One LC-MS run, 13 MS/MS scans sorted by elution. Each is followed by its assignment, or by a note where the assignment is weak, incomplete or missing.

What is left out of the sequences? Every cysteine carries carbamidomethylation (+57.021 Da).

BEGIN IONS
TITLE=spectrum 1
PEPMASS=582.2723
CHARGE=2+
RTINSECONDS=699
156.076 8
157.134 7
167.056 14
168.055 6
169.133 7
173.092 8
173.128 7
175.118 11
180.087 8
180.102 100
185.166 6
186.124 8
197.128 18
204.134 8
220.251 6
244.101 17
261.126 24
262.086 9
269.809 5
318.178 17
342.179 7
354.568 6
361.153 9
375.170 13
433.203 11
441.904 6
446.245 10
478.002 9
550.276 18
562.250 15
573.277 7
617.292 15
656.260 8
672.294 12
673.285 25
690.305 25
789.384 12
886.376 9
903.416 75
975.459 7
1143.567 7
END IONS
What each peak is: y2-H2O (186.124), b2-CH4SO (197.128), y2 (204.134), b2 (261.126), internal M[Oxidation]N (262.086), y3 (318.178), internal NVQ (342.179), internal M[Oxidation]NV (361.153), b3 (375.170), y4 (433.203), precursor-CH4SO++ (550.276), y5 (562.250), y6-H2O (672.294), y6-NH3 (673.285), y6 (690.305), y8 (903.416)
Top hit: LM[Oxidation]NVQEDNGK (prob. 99%)
Intensity explained: 49%; Bond coverage: 7 of 9; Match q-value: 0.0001

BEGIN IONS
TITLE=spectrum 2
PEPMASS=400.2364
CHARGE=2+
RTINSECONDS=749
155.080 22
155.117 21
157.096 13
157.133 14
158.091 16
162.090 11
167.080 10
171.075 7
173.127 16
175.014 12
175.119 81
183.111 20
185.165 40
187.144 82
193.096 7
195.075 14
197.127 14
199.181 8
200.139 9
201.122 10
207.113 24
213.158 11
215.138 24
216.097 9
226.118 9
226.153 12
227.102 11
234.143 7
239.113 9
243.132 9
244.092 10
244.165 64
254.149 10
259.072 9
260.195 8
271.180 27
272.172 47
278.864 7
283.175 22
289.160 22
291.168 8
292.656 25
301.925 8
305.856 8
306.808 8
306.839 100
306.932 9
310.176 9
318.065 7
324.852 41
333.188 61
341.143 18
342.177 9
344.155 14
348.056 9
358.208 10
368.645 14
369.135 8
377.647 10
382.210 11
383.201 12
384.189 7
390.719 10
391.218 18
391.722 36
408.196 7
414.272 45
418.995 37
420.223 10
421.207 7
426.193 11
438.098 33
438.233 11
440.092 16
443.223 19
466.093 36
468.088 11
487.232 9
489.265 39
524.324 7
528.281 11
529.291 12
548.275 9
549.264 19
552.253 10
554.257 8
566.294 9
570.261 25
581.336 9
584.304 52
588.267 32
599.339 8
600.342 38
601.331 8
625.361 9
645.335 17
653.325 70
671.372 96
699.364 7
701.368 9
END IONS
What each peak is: b2-NH3 (183.111), b2 (200.139), b3-NH3 (254.149), y2 (260.195), b3 (271.180), precursor-NH3++ (391.722), y4 (414.272), b5-NH3 (426.193), b5 (443.223), y5 (529.291), y6 (600.342), y7 (671.372)
Top hit: KAADGPLK (prob. 99%)
Intensity explained: 17%; Bond coverage: 6 of 7; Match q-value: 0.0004

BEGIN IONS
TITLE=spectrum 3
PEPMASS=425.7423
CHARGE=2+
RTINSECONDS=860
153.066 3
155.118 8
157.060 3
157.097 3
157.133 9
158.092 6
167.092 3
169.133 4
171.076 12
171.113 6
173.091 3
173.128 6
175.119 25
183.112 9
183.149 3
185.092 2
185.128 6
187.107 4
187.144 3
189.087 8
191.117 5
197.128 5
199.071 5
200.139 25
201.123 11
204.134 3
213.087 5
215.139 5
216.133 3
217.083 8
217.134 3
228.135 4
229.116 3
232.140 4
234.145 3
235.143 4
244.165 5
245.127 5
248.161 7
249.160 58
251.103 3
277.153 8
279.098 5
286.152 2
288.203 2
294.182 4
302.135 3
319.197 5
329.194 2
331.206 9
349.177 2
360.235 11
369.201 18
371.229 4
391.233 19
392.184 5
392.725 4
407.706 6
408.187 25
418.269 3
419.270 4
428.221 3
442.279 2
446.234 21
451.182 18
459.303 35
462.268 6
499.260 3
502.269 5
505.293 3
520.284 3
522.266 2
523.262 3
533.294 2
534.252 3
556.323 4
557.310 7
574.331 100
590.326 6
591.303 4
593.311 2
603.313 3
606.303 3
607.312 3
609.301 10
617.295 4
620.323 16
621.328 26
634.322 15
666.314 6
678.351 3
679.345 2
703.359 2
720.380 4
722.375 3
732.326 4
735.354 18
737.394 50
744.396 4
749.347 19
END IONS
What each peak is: -
Top hit: not identified

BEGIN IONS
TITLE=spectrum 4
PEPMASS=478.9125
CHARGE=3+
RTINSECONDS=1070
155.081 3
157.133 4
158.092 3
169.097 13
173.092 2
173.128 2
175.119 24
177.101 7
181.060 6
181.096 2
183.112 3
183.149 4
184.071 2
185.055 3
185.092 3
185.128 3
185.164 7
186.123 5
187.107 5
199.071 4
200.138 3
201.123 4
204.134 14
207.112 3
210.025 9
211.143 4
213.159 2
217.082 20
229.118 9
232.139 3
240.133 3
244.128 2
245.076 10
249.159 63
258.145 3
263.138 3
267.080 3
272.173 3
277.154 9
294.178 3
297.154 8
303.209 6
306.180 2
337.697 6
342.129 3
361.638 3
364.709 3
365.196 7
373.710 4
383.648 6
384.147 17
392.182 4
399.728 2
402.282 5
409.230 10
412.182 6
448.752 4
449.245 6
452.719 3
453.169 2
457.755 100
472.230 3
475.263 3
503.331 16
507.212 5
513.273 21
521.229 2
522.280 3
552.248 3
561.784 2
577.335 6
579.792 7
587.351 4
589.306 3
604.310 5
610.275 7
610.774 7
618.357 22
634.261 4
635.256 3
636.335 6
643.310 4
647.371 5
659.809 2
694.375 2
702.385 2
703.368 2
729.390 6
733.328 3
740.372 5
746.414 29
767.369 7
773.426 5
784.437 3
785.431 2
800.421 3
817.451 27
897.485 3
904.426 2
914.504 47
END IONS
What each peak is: y1-NH3 (158.092), internal PA (169.097), internal TV-CO (173.128), y1 (175.119), internal TV-H2O (183.112), internal DT-H2O (199.071), internal TV (201.123), internal DT (217.082), internal LD (229.118), internal DE (245.076), a2 (249.159), b2 (277.154), internal PAQ (297.154), y2 (303.209), internal DEP (342.129), y6-H2O++ (364.709), y6-NH3++ (365.196), y6++ (373.710), b3 (392.182), y3 (402.282), y7++ (409.230), internal PAQD (412.182), y8-H2O++ (448.752), y8-NH3++ (449.245), y8++ (457.755), y4 (503.331), y9-H2O++ (513.273), b4 (521.229), y9++ (522.280), y10++ (579.792), y5 (618.357), y11++ (636.335), y6-NH3 (729.390), y6 (746.414), y7-NH3 (800.421), y7 (817.451), y8-NH3 (897.485), y8 (914.504)
Top hit: YLDEPAQDTVKR (prob. 99%)
Intensity explained: 67%; Bond coverage: 11 of 11; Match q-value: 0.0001

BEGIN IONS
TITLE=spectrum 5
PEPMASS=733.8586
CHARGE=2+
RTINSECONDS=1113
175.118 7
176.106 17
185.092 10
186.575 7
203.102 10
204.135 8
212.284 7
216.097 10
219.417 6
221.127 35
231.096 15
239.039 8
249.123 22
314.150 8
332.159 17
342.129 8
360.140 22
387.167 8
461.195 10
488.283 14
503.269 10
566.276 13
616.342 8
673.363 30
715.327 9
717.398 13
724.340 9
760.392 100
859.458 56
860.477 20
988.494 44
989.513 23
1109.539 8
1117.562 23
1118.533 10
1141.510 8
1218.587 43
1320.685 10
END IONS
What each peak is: internal TT-H2O (185.092), internal TT (203.102), a2 (221.127), internal TE (231.096), b2 (249.123), b3-H2O (332.159), internal TEE-H2O (342.129), internal TEE (360.140), b4-H2O (461.195), y4 (488.283), y5 (616.342), y6 (673.363), y7 (760.392), y8 (859.458), y9 (988.494), y10 (1117.562), y11 (1218.587)
Top hit: FTTEEVSGQNQVK (prob. 99%)
Intensity explained: 68%; Bond coverage: 8 of 12; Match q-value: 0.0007

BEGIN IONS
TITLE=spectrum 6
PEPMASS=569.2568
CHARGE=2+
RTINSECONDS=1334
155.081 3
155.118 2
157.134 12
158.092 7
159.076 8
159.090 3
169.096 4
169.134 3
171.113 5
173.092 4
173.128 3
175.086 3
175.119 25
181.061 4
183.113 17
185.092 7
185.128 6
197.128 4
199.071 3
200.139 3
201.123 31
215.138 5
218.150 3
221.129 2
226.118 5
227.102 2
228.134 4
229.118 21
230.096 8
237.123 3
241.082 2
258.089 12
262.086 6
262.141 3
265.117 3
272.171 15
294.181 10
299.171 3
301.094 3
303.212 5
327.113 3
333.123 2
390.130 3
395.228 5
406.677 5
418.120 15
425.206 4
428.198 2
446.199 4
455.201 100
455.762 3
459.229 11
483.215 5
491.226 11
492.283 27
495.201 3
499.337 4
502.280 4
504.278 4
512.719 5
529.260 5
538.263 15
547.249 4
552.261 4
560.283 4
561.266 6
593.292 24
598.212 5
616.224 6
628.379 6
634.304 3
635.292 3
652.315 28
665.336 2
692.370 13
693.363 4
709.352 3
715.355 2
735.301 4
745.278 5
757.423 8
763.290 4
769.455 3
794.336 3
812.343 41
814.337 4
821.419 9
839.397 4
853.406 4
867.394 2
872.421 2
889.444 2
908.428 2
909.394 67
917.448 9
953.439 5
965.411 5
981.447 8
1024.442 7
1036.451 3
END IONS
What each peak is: a2 (201.123), b2 (229.118), internal PC-CO (230.096), internal PC (258.089), y2 (294.181), y3 (395.228), y6++ (406.677), internal PCC (418.120), y7-H2O++ (446.199), y7++ (455.201), y4 (492.283), y8++ (512.719), internal PCCPT (616.224), y5-H2O (634.304), y5-NH3 (635.292), y5 (652.315), internal PCCPTF (763.290), y6-H2O (794.336), y6 (812.343), y7 (909.394), y8 (1024.442)
Top hit: IDPCCPTFK (prob. 99%)
Intensity explained: 49%; Bond coverage: 7 of 8; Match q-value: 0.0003

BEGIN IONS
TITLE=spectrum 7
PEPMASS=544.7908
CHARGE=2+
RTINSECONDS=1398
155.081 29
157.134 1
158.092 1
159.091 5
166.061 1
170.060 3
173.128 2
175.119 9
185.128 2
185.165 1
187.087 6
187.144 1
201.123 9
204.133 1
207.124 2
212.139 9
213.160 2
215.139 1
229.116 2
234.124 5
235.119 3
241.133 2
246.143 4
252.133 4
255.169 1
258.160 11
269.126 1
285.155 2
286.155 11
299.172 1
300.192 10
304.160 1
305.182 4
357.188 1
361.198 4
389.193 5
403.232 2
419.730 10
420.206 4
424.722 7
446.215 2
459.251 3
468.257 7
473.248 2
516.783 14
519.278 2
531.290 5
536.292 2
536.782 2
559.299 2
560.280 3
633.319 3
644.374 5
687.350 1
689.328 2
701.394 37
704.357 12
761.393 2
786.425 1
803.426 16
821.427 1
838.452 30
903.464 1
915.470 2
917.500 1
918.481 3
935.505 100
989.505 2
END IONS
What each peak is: imm. W (159.091), y2 (204.133), a2 (258.160), b2 (286.155), y3 (305.182), y4 (420.206), y5 (519.278), y6 (633.319), y7 (704.357), y8 (803.426), y9 (989.505)
Top hit: VWVANVDTGK (prob. 99%)
Intensity explained: 16%; Bond coverage: 8 of 9; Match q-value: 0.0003

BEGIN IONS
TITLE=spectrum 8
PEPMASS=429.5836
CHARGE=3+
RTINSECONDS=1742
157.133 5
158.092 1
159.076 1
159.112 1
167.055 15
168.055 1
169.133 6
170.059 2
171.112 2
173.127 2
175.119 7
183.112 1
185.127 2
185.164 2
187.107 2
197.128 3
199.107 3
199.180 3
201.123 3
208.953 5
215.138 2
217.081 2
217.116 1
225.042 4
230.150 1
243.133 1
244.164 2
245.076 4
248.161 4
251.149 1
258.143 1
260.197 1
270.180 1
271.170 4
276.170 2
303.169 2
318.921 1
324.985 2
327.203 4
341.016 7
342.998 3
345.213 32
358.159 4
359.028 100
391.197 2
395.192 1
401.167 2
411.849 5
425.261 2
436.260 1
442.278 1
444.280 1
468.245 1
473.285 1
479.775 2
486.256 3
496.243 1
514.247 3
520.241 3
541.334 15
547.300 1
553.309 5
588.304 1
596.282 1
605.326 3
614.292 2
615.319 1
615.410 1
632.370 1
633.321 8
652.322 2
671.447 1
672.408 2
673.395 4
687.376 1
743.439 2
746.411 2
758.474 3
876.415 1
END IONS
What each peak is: y2-H2O (230.150), y2 (248.161), y5++ (271.170), b2 (276.170), y3-H2O (327.203), y3 (345.213), internal DEI (358.159), b3 (391.197), y4 (444.280), internal KDEI (486.256), b4 (520.241), y5 (541.334), a5 (605.326), b5-H2O (615.319), b5 (633.321), b6 (746.411)
Top hit: FKDEIIPVPTK (prob. 99%)
Intensity explained: 26%; Bond coverage: 8 of 10; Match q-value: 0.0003

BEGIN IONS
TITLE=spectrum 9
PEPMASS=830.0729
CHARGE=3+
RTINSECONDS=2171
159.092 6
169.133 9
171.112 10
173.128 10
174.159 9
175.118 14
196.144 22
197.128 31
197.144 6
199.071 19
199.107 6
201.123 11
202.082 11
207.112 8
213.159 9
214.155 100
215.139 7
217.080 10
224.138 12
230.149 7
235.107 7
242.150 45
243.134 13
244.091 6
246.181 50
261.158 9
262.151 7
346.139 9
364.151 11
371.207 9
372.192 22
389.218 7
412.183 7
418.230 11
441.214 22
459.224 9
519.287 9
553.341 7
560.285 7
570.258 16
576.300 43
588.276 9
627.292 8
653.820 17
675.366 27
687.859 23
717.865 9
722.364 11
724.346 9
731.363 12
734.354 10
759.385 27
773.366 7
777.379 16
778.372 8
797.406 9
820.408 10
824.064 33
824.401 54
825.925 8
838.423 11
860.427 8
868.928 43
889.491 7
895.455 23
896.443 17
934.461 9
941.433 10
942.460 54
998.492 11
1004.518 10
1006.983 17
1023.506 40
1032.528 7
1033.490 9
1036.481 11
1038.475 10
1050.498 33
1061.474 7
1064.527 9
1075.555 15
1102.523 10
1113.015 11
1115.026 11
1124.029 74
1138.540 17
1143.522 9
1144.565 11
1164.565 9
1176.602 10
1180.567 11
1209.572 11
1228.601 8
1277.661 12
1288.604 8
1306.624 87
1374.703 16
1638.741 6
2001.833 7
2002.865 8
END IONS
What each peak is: internal SE-H2O (199.071), internal SGG (202.082), internal FS-CO (207.112), a2 (214.155), internal SE (217.080), b2-H2O (224.138), internal TK (230.149), internal FS (235.107), b2 (242.150), internal ADG (244.091), y2 (246.181), internal IF (261.158), internal FSE-H2O (346.139), internal FSE (364.151), b3-H2O (371.207), b3-NH3 (372.192), b3 (389.218), internal PADGA (412.183), y4 (418.230), b4-NH3 (459.224), y6 (576.300), y14++ (653.820), y7 (675.366), y15++ (717.865), b14-H2O++ (724.346), b6-H2O (734.354), y16-H2O++ (759.385), precursor-H2O+++ (824.064), precursor-NH3+++ (824.401), y8 (838.423), y19++ (868.928), y9 (895.455), y20++ (942.460), y21++ (1006.983), y11 (1023.506), b10-H2O (1036.481), y22++ (1050.498), b23-H2O++ (1113.015), y23-H2O++ (1115.026), y23++ (1124.029), y12 (1138.540), b11-H2O (1164.565), y24++ (1180.567), y13 (1209.572), y14-H2O (1288.604), y14 (1306.624)
Top hit: QIFSEFSGGTKPADGAGYVGTGDVK (prob. 99%)
Intensity explained: 65%; Bond coverage: 17 of 24; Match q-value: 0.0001

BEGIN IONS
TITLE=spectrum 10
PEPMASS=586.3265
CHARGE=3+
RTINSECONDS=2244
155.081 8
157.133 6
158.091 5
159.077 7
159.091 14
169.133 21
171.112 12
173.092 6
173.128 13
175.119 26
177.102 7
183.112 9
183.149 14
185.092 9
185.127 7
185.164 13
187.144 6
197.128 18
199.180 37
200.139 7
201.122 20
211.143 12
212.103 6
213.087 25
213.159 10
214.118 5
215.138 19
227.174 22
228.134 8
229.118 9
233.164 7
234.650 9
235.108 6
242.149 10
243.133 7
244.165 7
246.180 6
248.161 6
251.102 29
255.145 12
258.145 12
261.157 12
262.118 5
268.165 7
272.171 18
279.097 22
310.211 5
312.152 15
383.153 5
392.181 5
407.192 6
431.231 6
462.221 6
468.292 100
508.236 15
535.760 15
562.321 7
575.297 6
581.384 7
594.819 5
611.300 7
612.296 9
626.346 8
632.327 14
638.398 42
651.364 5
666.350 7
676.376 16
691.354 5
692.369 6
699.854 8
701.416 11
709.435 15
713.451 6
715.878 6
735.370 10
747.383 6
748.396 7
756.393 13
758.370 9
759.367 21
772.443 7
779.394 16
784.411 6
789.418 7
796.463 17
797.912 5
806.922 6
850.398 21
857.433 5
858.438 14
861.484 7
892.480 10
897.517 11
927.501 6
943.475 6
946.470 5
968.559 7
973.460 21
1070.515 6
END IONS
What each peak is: y1-NH3 (158.091), y1 (175.119), a2 (199.180), b2 (227.174), y4++ (234.650), internal AGL (242.149), y2-NH3 (255.145), internal GLP (268.165), y2 (272.171), internal LPV (310.211), y4 (468.292), y5 (581.384), b6 (626.346), y6 (638.398), y7 (709.435), b7 (789.418), y8 (796.463), y9 (897.517), b9-H2O (943.475), y10 (968.559)
Top hit: LLAAQEYATSAGLPVPR (prob. 99%)
Intensity explained: 32%; Bond coverage: 11 of 16; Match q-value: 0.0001

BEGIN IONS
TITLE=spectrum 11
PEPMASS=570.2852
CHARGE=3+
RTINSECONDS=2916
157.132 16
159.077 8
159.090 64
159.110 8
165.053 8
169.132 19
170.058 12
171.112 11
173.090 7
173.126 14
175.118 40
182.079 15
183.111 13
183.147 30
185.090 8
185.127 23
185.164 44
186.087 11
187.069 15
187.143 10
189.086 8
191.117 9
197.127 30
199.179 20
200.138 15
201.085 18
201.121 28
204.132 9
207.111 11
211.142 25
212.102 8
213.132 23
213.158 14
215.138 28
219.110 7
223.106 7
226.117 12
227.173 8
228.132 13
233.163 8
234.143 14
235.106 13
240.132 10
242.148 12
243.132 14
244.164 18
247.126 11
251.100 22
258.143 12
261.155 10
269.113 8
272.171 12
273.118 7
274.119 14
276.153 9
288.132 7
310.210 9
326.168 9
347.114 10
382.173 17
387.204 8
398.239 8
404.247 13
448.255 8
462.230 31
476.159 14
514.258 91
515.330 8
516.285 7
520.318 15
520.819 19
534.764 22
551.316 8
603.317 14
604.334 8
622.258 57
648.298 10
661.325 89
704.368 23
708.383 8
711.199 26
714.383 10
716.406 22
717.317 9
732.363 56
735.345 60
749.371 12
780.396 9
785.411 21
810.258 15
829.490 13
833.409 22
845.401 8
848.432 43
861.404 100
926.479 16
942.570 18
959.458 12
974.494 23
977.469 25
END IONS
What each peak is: imm. W (159.090), b3-H2O++ (191.117), y3-NH3++ (223.106), y2-H2O (258.143), y2 (276.153), internal LLC (387.204), y3 (462.230), internal CWE (476.159), b4 (514.258), y4 (622.258), b5 (661.325), a6 (704.368), b6 (732.363), y5 (735.345), a7 (833.409), y6 (848.432), b7 (861.404), y7-H2O (959.458), b8 (974.494), y7 (977.469)
Top hit: RIEDFAELLCWEK (prob. 99%)
Intensity explained: 40%; Bond coverage: 8 of 12; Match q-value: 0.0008

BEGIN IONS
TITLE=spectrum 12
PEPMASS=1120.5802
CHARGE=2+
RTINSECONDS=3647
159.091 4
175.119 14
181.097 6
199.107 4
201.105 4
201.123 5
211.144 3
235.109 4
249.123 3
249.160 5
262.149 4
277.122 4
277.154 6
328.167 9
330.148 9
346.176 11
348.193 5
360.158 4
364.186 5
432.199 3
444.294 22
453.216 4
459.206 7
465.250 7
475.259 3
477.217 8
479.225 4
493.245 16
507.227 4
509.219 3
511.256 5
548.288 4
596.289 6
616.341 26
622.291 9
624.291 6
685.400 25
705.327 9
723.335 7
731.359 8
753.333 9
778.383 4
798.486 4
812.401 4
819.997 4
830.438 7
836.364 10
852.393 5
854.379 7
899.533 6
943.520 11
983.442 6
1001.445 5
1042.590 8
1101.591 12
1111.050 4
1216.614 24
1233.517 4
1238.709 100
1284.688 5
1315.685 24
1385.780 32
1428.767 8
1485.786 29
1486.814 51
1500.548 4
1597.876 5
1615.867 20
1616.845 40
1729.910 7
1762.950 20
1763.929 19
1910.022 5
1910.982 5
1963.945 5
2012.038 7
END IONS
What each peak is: y1 (175.119), a2 (249.160), y2 (262.149), b2 (277.154), b3-H2O (346.176), internal LSF (348.193), b3 (364.186), y4 (475.259), b4-H2O (493.245), b4 (511.256), y6 (685.400), y7 (798.486), b7 (812.401), y8 (899.533), y10 (1101.591), y11 (1216.614), y12 (1315.685), y13 (1428.767), y14 (1485.786), y15 (1616.845), y16 (1729.910)
Top hit: YLSFLMGLVDSDTLPLNVSR (prob. 99%)
Intensity explained: 32%; Bond coverage: 15 of 19; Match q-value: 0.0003
Probably mixed in: MPTFFETFPVVLVDGDGIVR [z=2] - b3 (330.148), y4 (444.294), b4 (477.217), y6 (616.341), y8 (830.438), b7 (854.379), y9 (943.520), b8 (1001.445), y10 (1042.590), y12 (1238.709), y13 (1385.780), y15 (1615.867)

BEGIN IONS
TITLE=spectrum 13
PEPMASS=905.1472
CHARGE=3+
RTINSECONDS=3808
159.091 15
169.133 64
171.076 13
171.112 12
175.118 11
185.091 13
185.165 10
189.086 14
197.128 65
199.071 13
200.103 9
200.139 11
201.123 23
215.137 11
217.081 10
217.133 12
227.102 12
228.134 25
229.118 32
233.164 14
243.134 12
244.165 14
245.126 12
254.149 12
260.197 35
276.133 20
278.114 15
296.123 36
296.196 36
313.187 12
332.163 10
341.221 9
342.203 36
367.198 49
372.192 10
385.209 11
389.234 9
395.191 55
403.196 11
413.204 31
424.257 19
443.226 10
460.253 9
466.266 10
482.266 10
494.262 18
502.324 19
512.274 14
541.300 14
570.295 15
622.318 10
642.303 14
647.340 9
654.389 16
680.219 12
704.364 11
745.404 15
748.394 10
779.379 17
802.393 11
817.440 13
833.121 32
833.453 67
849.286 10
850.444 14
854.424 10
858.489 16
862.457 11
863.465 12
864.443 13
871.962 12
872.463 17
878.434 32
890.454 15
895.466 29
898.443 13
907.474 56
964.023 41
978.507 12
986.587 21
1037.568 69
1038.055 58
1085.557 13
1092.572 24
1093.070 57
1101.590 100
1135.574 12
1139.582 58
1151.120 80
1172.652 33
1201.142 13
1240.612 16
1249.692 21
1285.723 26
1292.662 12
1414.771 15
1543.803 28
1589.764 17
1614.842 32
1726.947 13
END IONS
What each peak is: internal PV-CO (169.133), internal SP (185.091), a2 (189.086), internal PV (197.128), b2-H2O (199.071), internal AQ (200.103), internal VQ-CO (200.139), internal EI-CO (215.137), b2 (217.081), internal VQ (228.134), internal EI (243.134), y2 (260.197), internal QF (276.133), b3-H2O (296.123), internal PVV (296.196), internal LAQ (313.187), a4 (385.209), y3 (389.234), b4-H2O (395.191), b4 (413.204), internal PVVQ (424.257), internal QFLA (460.253), b5-H2O (494.262), y4 (502.324), b5 (512.274), b6-H2O (622.318), y6 (745.404), y22+++ (833.121), y22+++ isotope (833.453), y7 (858.489), y15-NH3++ (863.465), y15++ (871.962), y15++ isotope (872.463), y16++ (907.474), y17++ (964.023), y8 (986.587), y18++ (1037.568), y19-H2O++ (1092.572), y19-NH3++ (1093.070), y19++ (1101.590), y20++ (1151.120), y10 (1172.652), y11 (1285.723), y12 (1414.771), y13 (1543.803), y14 (1614.842)
Top hit: ESPVVQFLAQAEEIADKLNELELK (prob. 99%)
Intensity explained: 60%; Bond coverage: 18 of 23; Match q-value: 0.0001
Probably mixed in: DLLAQLYPSFAEGATPFFTLNWSK [z=3] - b2 (229.118), b3 (342.203), b5 (541.300), y6 (748.394), b7 (817.440), y7 (895.466), y9 (1139.582)

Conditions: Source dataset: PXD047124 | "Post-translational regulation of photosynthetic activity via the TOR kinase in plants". Organism of origin: Nicotiana benthamiana. Digestion of the proteins employed trypsin. MS instrument: Q Exactive | fragmentation: HCD.